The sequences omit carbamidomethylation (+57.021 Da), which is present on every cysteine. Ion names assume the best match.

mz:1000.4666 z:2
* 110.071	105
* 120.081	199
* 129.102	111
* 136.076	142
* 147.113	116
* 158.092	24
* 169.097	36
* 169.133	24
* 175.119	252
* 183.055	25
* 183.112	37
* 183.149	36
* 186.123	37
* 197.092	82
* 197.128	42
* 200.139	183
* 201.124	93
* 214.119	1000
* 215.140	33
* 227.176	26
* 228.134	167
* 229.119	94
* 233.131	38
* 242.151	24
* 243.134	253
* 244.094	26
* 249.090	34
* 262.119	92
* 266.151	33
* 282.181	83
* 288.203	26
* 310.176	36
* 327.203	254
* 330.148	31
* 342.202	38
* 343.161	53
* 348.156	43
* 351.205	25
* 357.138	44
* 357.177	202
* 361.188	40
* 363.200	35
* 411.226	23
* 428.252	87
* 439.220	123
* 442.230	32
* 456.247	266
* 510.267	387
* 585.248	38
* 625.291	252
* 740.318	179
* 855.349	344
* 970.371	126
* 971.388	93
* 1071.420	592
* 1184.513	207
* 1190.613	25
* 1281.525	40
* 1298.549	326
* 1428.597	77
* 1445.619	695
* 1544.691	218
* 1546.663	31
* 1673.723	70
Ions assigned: 175.119 y1 +R, 363.200 y3 +TS, 510.267 y4 +F, 625.291 y5 +D, 740.318 y6 +D, 855.349 y7 +D, 970.371 y8 +D, 1071.420 y9 +T, 1184.513 y10 +I, 1298.549 y11 +N, 1445.619 y12 +F, 1544.691 y13 +V, 1673.723 y14 +E, 214.119 b2 +VN, 327.203 b3 +I, 456.247 b4 +E, 158.092 y1-NH3, 1281.525 y11-NH3, 1428.597 y12-NH3, 197.092 b2-NH3, 310.176 b3-NH3, 439.220 b4-NH3, 186.123 a2, 428.252 a4, 197.128 internal-IT-H2O, 200.139 internal-NI-CO, 201.124 internal-EV-CO, 215.140 internal-IT, 228.134 internal-NI, 229.119 internal-EV, 243.134 internal-IE, 262.119 internal-FN, 342.202 internal-IEV, 357.177 internal-NIE, 361.188 internal-VFN, 120.081 imm. F
Call: VNIEVFNITDDDDFTSR
Assignment confidence: 0.99
PTMs: none | Formula: C86H130N22O33 | Explained intensity: 84% | Bonds covered: 14 of 16 | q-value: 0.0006 | Observed mass: 1998.919 Da | Order not shown by the fragments: V1-N2, T15-S16

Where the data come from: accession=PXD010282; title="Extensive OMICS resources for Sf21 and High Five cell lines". The study covers Spodoptera frugiperda and Trichoplusia ni. Conditions of this sample: strain: Sf21; material: cells; extract: tryptic peptides, high pH reversed-phase prefractionated; method: MaxQuant Andromeda peak list, HCD FTMS. The digesting enzyme was trypsin. Fragment peaks have been charge-reduced to 1+ wherever their charge could be determined.